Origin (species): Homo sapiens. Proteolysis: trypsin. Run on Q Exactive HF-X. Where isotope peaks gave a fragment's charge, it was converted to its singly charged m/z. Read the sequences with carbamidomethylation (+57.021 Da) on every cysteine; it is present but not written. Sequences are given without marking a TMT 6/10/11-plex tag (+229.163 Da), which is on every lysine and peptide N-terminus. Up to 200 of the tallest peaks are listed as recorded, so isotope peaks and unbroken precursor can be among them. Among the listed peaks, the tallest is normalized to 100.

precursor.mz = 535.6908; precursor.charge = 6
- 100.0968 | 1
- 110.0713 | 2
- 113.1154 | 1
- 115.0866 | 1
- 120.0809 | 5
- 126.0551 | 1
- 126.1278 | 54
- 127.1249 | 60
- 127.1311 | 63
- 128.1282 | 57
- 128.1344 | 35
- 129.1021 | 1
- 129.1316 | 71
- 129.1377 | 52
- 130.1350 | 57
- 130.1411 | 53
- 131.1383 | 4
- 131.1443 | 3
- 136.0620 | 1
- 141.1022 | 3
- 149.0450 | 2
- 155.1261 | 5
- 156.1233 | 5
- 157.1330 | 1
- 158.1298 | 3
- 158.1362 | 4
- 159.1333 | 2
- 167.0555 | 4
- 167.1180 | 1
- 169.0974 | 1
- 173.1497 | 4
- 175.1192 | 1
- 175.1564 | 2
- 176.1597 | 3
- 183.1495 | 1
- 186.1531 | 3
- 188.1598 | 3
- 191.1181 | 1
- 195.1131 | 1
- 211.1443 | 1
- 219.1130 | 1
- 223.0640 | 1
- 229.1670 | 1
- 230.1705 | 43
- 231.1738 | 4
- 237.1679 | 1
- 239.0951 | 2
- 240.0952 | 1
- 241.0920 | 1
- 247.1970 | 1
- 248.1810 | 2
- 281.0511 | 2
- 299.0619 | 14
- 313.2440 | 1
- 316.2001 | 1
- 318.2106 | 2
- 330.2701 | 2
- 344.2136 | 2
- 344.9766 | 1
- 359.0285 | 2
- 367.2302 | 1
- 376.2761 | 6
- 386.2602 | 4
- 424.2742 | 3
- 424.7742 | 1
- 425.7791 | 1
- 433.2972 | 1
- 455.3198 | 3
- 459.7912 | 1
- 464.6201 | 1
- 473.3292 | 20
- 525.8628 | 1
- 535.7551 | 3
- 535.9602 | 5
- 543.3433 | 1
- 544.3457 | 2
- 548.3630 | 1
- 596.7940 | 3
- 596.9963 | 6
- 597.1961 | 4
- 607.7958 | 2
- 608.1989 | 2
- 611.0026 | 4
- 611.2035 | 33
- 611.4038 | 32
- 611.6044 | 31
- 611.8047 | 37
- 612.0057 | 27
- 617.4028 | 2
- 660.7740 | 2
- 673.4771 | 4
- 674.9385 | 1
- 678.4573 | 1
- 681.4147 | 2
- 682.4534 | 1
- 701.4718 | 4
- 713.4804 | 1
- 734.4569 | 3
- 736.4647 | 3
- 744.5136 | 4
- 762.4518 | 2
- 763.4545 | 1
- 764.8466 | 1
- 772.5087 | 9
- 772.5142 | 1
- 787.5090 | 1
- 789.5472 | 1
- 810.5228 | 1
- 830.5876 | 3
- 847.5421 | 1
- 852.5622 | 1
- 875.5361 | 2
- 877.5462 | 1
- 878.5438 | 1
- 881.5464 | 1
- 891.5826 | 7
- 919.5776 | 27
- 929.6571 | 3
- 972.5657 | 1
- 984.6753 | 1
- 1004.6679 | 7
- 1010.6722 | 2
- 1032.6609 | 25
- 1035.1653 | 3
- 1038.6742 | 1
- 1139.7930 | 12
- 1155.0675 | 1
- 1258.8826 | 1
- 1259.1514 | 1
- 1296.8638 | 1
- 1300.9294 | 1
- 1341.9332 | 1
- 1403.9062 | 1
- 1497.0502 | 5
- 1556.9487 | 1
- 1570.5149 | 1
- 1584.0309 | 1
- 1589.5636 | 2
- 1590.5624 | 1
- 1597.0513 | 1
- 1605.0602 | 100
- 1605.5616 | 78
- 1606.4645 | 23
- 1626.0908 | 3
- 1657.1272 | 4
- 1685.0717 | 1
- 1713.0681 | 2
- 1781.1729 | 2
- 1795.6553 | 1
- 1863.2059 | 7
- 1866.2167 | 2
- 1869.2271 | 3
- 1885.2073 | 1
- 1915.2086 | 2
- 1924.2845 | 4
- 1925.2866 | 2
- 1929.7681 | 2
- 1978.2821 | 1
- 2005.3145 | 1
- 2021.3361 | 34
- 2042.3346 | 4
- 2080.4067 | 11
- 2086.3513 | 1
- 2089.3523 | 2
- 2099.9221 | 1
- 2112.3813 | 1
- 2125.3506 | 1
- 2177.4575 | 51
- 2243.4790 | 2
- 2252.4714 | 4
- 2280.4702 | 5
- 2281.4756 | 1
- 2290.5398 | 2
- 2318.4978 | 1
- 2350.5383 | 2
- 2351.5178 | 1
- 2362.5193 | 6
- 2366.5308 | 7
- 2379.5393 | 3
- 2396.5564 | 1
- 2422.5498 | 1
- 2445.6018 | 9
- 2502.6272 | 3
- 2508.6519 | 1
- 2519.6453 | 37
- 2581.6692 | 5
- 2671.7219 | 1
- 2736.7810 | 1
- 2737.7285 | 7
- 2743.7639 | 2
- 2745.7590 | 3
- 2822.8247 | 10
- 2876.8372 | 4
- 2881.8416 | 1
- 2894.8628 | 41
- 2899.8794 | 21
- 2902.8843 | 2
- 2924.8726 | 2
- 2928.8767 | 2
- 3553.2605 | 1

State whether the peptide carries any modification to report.
No modifications to list.

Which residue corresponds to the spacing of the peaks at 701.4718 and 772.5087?
Difference 71.0369, in line with alanine (A) (residue mass 71.0371).

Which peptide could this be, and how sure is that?
NKAFIPPKEKPIVKPK
Reliability: 0.99
Close rivals: nothing close

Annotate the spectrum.
120.0809 is F immonium, 126.1278 is reporter ion, 127.1249 is reporter ion, 127.1311 is reporter ion, 128.1282 is reporter ion, 128.1344 is reporter ion, 129.1316 is reporter ion, 129.1377 is reporter ion, 130.1350 is reporter ion, 130.1411 is reporter ion, 131.1383 is reporter ion, 131.1443 is reporter ion, 230.1705 is cleaved tag, 231.1738 is cleaved tag isotope, 237.1679 is y2²⁺, 344.2136 is b1, 376.2761 is y1, 455.3198 is y2-H2O, 473.3292 is y2, 673.4771 is a2, 681.4147 is int PPKE, 701.4718 is b2, 744.5136 is a3, 772.5087 is b3, 830.5876 is y3, 891.5826 is a4, 919.5776 is b4, 929.6571 is y4, 1004.6679 is a5, 1032.6609 is b5, 1038.6742 is int PPKEK, 1139.7930 is y6, 1497.0502 is y7, 1584.0309 is b8, 1605.0602 is precursor²⁺, 1605.5616 is precursor²⁺ isotope, 1626.0908 is y8, 1685.0717 is a9, 1713.0681 is b9, 2080.4067 is y10, 2177.4575 is y11, 2252.4714 is a12, 2280.4702 is b12, 2281.4756 is b12 isotope, 2290.5398 is y12, 2362.5193 is b13-NH3, 2379.5393 is b13, 2508.6519 is y14, 2736.7810 is b14

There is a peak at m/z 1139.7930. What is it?
The signal at m/z 1139.7930 is annotated y6: the last 6 residues (PIVKPK), charge 1+.